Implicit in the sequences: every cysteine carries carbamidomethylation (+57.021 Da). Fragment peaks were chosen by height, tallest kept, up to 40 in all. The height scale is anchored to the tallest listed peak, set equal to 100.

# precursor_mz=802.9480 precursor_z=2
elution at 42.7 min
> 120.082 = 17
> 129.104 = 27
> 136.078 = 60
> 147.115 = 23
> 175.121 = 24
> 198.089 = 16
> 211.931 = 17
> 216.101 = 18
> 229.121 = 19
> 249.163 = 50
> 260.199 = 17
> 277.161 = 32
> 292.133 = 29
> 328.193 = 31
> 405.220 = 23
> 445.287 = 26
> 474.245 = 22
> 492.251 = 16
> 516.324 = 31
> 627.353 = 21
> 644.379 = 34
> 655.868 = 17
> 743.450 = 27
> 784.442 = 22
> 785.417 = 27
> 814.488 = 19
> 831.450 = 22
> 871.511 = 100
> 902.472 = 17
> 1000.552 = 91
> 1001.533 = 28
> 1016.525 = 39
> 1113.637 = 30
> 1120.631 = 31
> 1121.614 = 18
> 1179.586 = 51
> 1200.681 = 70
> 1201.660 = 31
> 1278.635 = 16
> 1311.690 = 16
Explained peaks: 147.12 (y1 +K), 260.20 (y2 +L), 445.29 (y4 +GQ), 516.32 (y5 +A), 644.38 (y6 +Q), 743.45 (y7 +V), 814.49 (y8 +A), 871.51 (y9 +G), 1000.55 (y10 +E), 1113.64 (y11 +L), 1200.68 (y12 +S), 277.16 (b2 +IY), 405.22 (b3 +Q), 492.25 (b4 +S), 129.10 (y1-18), 627.35 (y6-17), 1311.69 (y13-17), 655.87 (y13-18^2), 474.25 (b4-18), 249.16 (a2), 198.09 (int QS-18), 216.10 (int QS), 292.13 (int YQ), 136.08 (imm. Y)
Proposed peptide: IYQSLEGAVQAGQLK (almost certain)
PTMs: none
Molecular formula: C71H117N19O23
Theoretical neutral mass: 1603.8570 Da
Share of listed intensity explained: 67%
Protein: Plectin (PLEC, Q15149)
Organism: Homo sapiens
Neutral mass: 1603.881 Da
Termini: one end was not made by the enzyme
Order not fixed by the main ion series: I1-Y2, G12-Q13

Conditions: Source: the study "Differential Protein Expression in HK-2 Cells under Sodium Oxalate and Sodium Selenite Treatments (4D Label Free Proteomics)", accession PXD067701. The biological source of the sample is Homo sapiens. Conditions of this sample: strain: HK-2; material: cells; treatment: sodium oxalate. Cleaved with trypsin. Spectra were recorded on Q Exactive using HCD fragmentation.